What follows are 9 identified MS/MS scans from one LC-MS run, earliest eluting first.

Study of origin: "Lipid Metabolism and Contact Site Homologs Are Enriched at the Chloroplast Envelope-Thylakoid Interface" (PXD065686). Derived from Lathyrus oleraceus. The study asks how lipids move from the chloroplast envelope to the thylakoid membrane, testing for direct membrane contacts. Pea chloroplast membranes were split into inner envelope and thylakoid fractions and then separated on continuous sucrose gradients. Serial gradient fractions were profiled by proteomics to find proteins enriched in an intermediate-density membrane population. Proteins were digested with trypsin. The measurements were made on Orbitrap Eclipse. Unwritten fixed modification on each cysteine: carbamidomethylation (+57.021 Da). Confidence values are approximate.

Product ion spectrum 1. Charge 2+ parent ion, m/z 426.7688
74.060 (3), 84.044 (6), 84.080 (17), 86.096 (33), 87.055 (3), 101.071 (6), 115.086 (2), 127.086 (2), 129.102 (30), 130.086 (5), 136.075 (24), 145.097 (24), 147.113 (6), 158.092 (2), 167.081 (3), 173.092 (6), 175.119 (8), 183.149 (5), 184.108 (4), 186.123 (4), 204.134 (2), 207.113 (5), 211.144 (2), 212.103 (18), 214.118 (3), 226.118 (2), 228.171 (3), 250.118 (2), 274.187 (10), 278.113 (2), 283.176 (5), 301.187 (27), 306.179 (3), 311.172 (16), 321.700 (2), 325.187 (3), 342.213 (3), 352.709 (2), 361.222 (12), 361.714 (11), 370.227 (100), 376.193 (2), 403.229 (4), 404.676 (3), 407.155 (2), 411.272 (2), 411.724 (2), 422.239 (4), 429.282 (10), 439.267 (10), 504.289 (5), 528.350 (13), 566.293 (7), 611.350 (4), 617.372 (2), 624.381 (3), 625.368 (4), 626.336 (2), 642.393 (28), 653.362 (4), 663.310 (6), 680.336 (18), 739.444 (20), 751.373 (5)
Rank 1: IPNVKPGK - 99%
Assigned peaks:
147.11 → y(1)
204.13 → y(2)
301.19 → y(3)
429.28 → y(4)
528.35 → y(5)
642.39 → y(6)
321.70 → y(6) 2+
739.44 → y(7)
370.23 → y(7) 2+
211.14 → b(2)
325.19 → b(3)
129.10 → y(1)-H2O
130.09 → y(1)-NH3
186.12 → y(2)-H2O
283.18 → y(3)-H2O
411.27 → y(4)-H2O
625.37 → y(6)-NH3
361.71 → y(7)-NH3 2+
183.15 → a(2)
184.11 → PN-CO internal
212.10 → PN internal
214.12 → NV internal
228.17 → VK internal
311.17 → PNV internal
342.21 → NVK internal
439.27 → PNVK internal
84.08 → immonium K-NH3
86.10 → immonium L/I
87.06 → immonium N
Probable co-eluting peptide: TANYEVR/2 at m/z 426.71, with b(2) 173.09, y(1) 175.12, y(2) 274.19, y(3) 403.23, y(4) 566.29, y(5) 680.34, y(6) 751.37

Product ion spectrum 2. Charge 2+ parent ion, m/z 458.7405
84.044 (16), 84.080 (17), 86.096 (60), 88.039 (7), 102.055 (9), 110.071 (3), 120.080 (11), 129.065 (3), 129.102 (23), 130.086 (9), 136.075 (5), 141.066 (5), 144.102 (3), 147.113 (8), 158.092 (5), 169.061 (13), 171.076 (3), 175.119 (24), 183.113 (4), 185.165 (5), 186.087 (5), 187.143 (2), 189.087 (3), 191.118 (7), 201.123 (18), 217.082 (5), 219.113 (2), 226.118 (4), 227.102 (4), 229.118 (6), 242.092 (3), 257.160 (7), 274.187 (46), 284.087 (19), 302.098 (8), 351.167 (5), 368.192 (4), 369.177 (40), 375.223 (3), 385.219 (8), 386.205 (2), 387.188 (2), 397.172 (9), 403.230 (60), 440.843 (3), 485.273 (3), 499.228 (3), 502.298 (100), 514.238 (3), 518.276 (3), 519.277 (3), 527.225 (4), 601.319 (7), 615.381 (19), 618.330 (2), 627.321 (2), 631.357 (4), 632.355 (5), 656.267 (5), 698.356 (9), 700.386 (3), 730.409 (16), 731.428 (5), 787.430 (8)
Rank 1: EGDIVEVR - 99%
Assigned peaks:
175.12 → y(1)
274.19 → y(2)
403.23 → y(3)
502.30 → y(4)
615.38 → y(5)
730.41 → y(6)
787.43 → y(7)
302.10 → b(3)
158.09 → y(1)-NH3
257.16 → y(2)-NH3
385.22 → y(3)-H2O
386.21 → y(3)-NH3
485.27 → y(4)-NH3
169.06 → b(2)-H2O
284.09 → b(3)-H2O
397.17 → b(4)-H2O
102.06 → a(1)
201.12 → DI-CO internal
229.12 → DI internal
84.04 → immonium E-H2O
86.10 → immonium L/I
88.04 → immonium D

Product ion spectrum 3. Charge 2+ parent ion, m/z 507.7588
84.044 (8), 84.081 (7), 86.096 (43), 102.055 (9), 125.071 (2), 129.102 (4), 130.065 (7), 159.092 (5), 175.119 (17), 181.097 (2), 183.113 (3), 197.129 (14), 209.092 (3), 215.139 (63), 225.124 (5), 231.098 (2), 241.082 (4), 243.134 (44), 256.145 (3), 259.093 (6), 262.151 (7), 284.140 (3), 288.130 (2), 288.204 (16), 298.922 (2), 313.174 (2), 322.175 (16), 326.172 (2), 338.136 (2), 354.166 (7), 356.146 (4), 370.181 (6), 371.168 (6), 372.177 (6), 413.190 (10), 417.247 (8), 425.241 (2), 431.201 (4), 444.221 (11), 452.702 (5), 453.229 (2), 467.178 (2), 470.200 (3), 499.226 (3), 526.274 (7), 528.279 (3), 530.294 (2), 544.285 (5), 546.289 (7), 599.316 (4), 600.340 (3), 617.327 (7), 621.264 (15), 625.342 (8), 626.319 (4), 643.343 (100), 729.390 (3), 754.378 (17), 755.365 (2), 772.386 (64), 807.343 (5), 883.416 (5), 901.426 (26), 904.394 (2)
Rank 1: IEEPEEIR - 99%
Assigned peaks:
175.12 → y(1)
288.20 → y(2)
417.25 → y(3)
546.29 → y(4)
643.34 → y(5)
322.18 → y(5) 2+
772.39 → y(6)
901.43 → y(7)
243.13 → b(2)
372.18 → b(3)
528.28 → y(4)-H2O
626.32 → y(5)-NH3
754.38 → y(6)-H2O
755.37 → y(6)-NH3
883.42 → y(7)-H2O
225.12 → b(2)-H2O
354.17 → b(3)-H2O
215.14 → a(2)
231.10 → EE-CO internal
241.08 → EE-H2O internal
259.09 → EE internal
338.14 → EEP-H2O internal
356.15 → EEP internal
84.04 → immonium E-H2O
86.10 → immonium L/I
102.06 → immonium E

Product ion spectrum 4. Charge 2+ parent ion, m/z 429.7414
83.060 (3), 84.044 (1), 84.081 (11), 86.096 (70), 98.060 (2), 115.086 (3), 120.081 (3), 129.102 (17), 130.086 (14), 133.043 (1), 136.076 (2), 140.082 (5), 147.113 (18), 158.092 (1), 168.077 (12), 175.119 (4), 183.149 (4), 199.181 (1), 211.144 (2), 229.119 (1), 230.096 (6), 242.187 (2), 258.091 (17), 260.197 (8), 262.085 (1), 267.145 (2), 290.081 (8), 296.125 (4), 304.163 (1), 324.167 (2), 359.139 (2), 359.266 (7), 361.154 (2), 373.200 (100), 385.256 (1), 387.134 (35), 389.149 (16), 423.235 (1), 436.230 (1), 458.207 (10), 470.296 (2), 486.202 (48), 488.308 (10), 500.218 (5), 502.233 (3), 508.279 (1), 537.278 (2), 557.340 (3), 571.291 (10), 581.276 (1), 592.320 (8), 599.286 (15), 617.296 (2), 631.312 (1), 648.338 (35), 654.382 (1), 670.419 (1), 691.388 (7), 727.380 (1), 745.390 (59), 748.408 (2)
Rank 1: IPCEVLK - 99%
Assigned peaks:
147.11 → y(1)
260.20 → y(2)
359.27 → y(3)
488.31 → y(4)
648.34 → y(5)
745.39 → y(6)
373.20 → y(6) 2+
211.14 → b(2)
500.22 → b(4)
599.29 → b(5)
129.10 → y(1)-H2O
130.09 → y(1)-NH3
242.19 → y(2)-H2O
470.30 → y(4)-H2O
631.31 → y(5)-NH3
727.38 → y(6)-H2O
581.28 → b(5)-H2O
183.15 → a(2)
571.29 → a(5)
229.12 → EV internal
230.10 → PC-CO internal
258.09 → PC internal
262.09 → CE-CO internal
290.08 → CE internal
387.13 → PCE internal
389.15 → CEV internal
486.20 → PCEV internal
502.23 → CEVL internal
84.04 → immonium E-H2O
84.08 → immonium K-NH3
86.10 → immonium L/I
133.04 → immonium C(cam)

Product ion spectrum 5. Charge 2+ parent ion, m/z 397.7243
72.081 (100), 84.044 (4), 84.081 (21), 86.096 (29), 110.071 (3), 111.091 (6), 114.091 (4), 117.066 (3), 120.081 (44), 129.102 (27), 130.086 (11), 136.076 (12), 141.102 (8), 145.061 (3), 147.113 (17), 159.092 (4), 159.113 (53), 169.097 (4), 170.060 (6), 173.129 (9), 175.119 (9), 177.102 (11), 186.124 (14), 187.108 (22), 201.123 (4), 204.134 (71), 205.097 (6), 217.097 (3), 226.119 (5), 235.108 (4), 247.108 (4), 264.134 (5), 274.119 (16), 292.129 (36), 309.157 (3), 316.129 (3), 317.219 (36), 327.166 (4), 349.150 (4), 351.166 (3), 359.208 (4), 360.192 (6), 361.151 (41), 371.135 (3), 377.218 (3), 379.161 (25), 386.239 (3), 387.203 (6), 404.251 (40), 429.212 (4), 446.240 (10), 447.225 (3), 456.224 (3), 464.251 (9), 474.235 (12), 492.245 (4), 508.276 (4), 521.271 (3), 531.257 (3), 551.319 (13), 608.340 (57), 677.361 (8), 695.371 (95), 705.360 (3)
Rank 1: VSGFSIGK - 99%
Assigned peaks:
147.11 → y(1)
204.13 → y(2)
317.22 → y(3)
404.25 → y(4)
551.32 → y(5)
608.34 → y(6)
695.37 → y(7)
187.11 → b(2)
129.10 → y(1)-H2O
130.09 → y(1)-NH3
186.12 → y(2)-H2O
386.24 → y(4)-H2O
677.36 → y(7)-H2O
169.10 → b(2)-H2O
226.12 → b(3)-H2O
159.11 → a(2)
117.07 → SG-CO internal
145.06 → SG internal
173.13 → SI-CO internal
177.10 → GF-CO internal
201.12 → SI internal
205.10 → GF internal
217.10 → FS-H2O internal
235.11 → FS internal
274.12 → SGF-H2O internal
292.13 → SGF internal
379.16 → SGFS internal
72.08 → immonium V
84.08 → immonium K-NH3
86.10 → immonium L/I
120.08 → immonium F

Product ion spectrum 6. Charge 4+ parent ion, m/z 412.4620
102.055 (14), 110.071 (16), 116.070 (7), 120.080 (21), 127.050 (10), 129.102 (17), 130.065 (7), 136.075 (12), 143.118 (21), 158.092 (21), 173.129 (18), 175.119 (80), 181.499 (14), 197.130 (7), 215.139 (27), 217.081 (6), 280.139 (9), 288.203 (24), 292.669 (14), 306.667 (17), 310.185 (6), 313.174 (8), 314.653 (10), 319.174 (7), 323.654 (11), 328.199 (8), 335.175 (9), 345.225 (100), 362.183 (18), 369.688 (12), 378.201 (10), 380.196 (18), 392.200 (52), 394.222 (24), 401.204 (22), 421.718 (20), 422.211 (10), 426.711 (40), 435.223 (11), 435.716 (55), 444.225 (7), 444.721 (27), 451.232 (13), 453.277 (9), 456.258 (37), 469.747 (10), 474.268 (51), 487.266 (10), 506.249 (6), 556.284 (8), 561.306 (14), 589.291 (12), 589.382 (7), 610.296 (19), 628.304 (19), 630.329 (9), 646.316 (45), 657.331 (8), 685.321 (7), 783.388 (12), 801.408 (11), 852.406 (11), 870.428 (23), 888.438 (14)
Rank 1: ELHLHGNSIGDEGIR - 99%
Assigned peaks:
175.12 → y(1)
288.20 → y(2)
345.23 → y(3)
474.27 → y(4)
589.29 → y(5)
646.32 → y(6)
380.20 → b(3)
630.33 → b(5)
801.41 → b(7)
401.20 → b(7) 2+
888.44 → b(8)
444.72 → b(8) 2+
158.09 → y(1)-NH3
328.20 → y(3)-NH3
456.26 → y(4)-H2O
628.30 → y(6)-H2O
314.65 → y(6)-H2O 2+
362.18 → b(3)-H2O
306.67 → b(5)-H2O 2+
335.18 → b(6)-H2O 2+
783.39 → b(7)-H2O
392.20 → b(7)-H2O 2+
870.43 → b(8)-H2O
435.72 → b(8)-H2O 2+
102.06 → a(1)
215.14 → a(2)
110.07 → immonium H

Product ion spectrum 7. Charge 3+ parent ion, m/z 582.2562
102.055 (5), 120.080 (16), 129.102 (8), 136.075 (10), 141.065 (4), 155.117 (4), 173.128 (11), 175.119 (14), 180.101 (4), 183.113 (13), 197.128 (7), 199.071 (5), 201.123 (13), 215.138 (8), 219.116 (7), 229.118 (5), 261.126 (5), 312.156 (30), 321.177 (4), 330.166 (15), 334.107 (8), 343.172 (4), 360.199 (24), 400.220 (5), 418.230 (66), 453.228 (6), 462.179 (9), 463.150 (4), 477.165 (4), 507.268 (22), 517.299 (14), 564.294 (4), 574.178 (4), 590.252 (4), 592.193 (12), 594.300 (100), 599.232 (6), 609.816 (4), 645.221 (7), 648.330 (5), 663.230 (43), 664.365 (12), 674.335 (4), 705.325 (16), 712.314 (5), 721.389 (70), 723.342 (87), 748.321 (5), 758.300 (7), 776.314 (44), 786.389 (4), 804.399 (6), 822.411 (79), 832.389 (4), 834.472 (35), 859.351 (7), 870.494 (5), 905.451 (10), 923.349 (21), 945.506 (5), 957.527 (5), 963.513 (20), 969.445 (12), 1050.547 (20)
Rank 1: ADM[Oxidation]EEALM[Oxidation]VESFGQR - 99%
Assigned peaks:
175.12 → y(1)
360.20 → y(3)
507.27 → y(4)
594.30 → y(5)
723.34 → y(6)
822.41 → y(7)
969.45 → y(8)
334.11 → b(3)
463.15 → b(4)
592.19 → b(5)
663.23 → b(6)
776.31 → b(7)
923.35 → b(8)
343.17 → y(3)-NH3
804.40 → y(7)-H2O
905.45 → y(8)-CH4SO
574.18 → b(5)-H2O
599.23 → b(6)-CH4SO
645.22 → b(6)-H2O
712.31 → b(7)-CH4SO
758.30 → b(7)-H2O
859.35 → b(8)-CH4SO
748.32 → a(7)
201.12 → VE-CO internal
229.12 → VE internal
261.13 → LM[Oxidation] internal
477.17 → M[Oxidation]EEA internal
102.06 → immonium E
120.08 → immonium F

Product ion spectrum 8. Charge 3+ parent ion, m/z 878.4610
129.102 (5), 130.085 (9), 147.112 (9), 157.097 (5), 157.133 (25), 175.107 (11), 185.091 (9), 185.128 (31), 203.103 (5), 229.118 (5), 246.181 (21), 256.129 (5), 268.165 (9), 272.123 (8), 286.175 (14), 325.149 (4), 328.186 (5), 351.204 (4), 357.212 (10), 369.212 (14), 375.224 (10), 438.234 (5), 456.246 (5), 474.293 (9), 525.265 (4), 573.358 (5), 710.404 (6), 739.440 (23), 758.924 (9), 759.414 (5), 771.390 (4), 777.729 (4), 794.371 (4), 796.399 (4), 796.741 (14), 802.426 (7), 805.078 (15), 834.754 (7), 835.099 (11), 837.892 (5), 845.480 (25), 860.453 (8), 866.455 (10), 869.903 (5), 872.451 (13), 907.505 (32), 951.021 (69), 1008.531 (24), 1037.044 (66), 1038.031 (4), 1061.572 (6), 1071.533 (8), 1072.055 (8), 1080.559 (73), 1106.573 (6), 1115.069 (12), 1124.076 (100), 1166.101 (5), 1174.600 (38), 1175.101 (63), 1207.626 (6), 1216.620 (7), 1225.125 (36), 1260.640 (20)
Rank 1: IATTSSGDSPSLGIREPVYEVVEVK - 99%
Assigned peaks:
147.11 → y(1)
246.18 → y(2)
375.22 → y(3)
474.29 → y(4)
573.36 → y(5)
758.92 → y(13) 2+
907.51 → y(16) 2+
951.02 → y(17) 2+
1008.53 → y(18) 2+
1037.04 → y(19) 2+
1124.08 → y(21) 2+
1174.60 → y(22) 2+
1225.13 → y(23) 2+
1260.64 → y(24) 2+
185.13 → b(2)
286.18 → b(3)
129.10 → y(1)-H2O
130.09 → y(1)-NH3
357.21 → y(3)-H2O
1072.06 → y(20)-NH3 2+
1115.07 → y(21)-H2O 2+
1216.62 → y(23)-NH3 2+
268.17 → b(3)-H2O
369.21 → b(4)-H2O
456.25 → b(5)-H2O
1071.53 → b(21)-H2O 2+
157.13 → a(2)
872.45 → precursor-H2O 3+
157.10 → SP-CO internal
175.11 → TT-CO internal
185.09 → SP internal
203.10 → TT internal
229.12 → EV internal
272.12 → SPS internal
328.19 → EVV internal
1175.10 → y(22) 2+ iso1

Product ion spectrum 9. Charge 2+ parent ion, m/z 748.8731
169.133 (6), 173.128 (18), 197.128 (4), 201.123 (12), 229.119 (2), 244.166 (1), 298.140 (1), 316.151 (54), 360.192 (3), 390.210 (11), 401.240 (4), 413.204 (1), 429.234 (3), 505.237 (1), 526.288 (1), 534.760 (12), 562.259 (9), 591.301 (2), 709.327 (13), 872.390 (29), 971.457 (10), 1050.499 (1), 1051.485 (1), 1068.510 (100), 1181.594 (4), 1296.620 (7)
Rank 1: SLDLPVYFGDAGSR - 99%
Assigned peaks:
390.21 → y(4)
505.24 → y(5)
562.26 → y(6)
709.33 → y(7)
872.39 → y(8)
971.46 → y(9)
1068.51 → y(10)
534.76 → y(10) 2+
1181.59 → y(11)
591.30 → y(11) 2+
1296.62 → y(12)
201.12 → b(2)
316.15 → b(3)
429.23 → b(4)
526.29 → b(5)
1050.50 → y(10)-H2O
1051.49 → y(10)-NH3
298.14 → b(3)-H2O
173.13 → a(2)
401.24 → a(4)
169.13 → PV-CO internal
197.13 → PV internal
229.12 → LD internal
360.19 → PVY internal